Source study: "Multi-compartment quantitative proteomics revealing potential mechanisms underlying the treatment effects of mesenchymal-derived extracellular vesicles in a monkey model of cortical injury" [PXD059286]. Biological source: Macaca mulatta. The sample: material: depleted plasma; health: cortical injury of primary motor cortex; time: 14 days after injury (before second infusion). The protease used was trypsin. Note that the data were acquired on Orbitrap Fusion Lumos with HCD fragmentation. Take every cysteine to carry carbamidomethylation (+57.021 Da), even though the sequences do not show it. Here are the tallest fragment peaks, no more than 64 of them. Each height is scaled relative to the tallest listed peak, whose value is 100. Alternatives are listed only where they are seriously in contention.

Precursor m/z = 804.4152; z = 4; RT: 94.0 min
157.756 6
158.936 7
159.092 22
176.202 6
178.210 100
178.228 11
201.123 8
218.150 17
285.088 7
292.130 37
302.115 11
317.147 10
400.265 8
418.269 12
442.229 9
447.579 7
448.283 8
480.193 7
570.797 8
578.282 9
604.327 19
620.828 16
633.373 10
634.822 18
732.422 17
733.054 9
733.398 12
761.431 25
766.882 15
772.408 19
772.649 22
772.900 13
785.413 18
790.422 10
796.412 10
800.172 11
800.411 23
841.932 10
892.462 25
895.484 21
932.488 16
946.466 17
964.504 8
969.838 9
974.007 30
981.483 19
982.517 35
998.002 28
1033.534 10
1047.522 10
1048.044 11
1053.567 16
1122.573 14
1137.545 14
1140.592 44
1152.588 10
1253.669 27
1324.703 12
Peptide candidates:
- GAYQNNEIKHIYTISSAALSASYKADTVAK (0.99)
Mods: none
Calculated mass: 3213.6306 Da
Matched intensity: 51%
Observed mass: 3213.632 Da
Order taken from the database: G1-Y3, N5-K9, S15-A17, A25-D26, T27-V28, A29-K30
Fragment assignments: 201.123 -> y2-NH3, 218.150 -> y2, 292.130 -> b3, 317.147 -> int(SSAA), 418.269 -> y4, 570.797 -> y11²⁺, 578.282 -> b10²⁺, 604.327 -> y6, 634.822 -> b11²⁺, 732.422 -> y7, 733.054 -> y21³⁺, 766.882 -> b13²⁺, 785.413 -> y16²⁺, 800.172 -> p-NH3⁴⁺, 892.462 -> y18²⁺, 895.484 -> y8, 932.488 -> y26³⁺, 964.504 -> y9-H2O, 974.007 -> y19²⁺, 981.483 -> b18²⁺, 982.517 -> y9, 1053.567 -> y10, 1122.573 -> y11-H2O, 1137.545 -> b10-H2O, 1140.592 -> y11, 1253.669 -> y12, 1324.703 -> y13